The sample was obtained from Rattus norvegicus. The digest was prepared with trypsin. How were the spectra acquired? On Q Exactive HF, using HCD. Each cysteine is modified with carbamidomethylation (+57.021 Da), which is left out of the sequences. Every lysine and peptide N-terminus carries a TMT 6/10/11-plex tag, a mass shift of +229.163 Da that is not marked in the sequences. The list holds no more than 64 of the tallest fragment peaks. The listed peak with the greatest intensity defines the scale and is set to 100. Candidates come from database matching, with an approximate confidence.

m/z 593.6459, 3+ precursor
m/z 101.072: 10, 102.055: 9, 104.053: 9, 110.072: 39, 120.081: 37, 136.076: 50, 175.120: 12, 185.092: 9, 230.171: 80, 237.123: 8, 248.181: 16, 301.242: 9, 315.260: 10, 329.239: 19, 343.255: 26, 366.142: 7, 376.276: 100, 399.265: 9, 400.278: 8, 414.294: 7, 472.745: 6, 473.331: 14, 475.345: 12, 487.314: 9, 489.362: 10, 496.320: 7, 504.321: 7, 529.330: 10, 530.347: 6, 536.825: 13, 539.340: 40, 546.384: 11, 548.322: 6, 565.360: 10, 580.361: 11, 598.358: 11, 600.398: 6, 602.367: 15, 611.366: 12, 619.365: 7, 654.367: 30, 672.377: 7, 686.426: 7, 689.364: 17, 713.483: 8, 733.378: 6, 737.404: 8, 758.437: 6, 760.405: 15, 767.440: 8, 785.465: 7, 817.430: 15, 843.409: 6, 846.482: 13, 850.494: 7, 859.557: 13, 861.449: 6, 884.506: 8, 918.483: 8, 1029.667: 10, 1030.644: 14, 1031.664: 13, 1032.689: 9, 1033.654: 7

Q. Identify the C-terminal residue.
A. Lysine, i.e. K.

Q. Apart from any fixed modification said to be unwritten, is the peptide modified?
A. Nope.

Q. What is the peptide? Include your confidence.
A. LWCATTYDYK
Probability: 0.99

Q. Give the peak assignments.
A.
136.08	Imm-Y
230.17	tag ion
315.26	a1
343.26	b1
376.28	y1
529.33	b2
539.34	y2
654.37	y3
689.36	b3
760.41	b4
817.43	y4
861.45	b5
918.48	y5

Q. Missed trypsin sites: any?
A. There are none.

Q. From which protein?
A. Protein sel-1 homolog 1 (Sel1l, Q80Z70), residues 151 to 160; number of other genes with the same peptide: 1.